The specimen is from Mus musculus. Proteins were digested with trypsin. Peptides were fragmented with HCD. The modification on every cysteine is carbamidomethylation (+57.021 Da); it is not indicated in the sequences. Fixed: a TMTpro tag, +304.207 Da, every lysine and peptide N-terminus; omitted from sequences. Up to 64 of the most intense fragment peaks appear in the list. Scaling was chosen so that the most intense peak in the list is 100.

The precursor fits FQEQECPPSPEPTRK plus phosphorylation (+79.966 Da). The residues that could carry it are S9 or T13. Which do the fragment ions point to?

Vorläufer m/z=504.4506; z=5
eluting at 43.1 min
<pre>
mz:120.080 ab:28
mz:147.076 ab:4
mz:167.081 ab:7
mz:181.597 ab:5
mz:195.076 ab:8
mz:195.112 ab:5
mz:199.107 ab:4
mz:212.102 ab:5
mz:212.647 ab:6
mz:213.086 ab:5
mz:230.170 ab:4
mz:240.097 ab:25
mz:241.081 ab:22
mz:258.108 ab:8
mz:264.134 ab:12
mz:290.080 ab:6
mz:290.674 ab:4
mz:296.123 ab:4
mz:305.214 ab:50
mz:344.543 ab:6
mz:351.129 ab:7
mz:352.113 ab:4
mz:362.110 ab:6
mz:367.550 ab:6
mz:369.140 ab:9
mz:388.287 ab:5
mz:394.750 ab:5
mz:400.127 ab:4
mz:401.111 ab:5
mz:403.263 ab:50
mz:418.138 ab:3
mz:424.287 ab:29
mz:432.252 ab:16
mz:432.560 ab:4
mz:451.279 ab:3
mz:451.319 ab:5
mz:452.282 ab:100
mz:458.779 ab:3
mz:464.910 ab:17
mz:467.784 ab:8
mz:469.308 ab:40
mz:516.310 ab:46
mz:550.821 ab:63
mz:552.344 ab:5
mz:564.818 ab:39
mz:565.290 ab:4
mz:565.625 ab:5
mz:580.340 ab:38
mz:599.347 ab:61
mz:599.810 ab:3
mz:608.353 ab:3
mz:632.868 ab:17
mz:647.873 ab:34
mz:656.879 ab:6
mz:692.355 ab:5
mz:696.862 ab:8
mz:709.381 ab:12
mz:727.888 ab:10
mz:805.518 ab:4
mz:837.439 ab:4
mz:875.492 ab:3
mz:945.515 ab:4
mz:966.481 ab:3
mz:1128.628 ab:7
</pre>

It sits on S9: FQEQECPPS[Phospho]PEPTRK. Ion evidence (y4^2+ at 403.263, y5^2+ at 467.784 and y6^2+ at 516.310) fits S9, not T13.

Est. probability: 0.99
Fragment matches: F immonium at 120.080, int(PP) at 195.112, int(PT) at 199.107, int(QE-18) at 240.097, int(QE) at 258.108, int(EC) at 290.080, whole tag at 305.214, y6^3+ at 344.543, int(PPS[Phospho]) at 362.110, y4-17^2+ at 394.750, int(QEC-18) at 400.127, y4^2+ at 403.263, int(QEC) at 418.138, a1 at 424.287, y8^3+ at 432.560, y1 at 451.319, b1 at 452.282, y5-18^2+ at 458.779, y9^3+ at 464.910, y5^2+ at 467.784, y6^2+ at 516.310, y7-98^2+ at 550.821, a2 at 552.344, b2 at 580.340, y8-98^2+ at 599.347, y7^2+ at 599.810, y9-98^2+ at 647.873, b3-17 at 692.355, y9^2+ at 696.862, b3 at 709.381, y10-98^2+ at 727.888, y4 at 805.518, b4 at 837.439, b5 at 966.481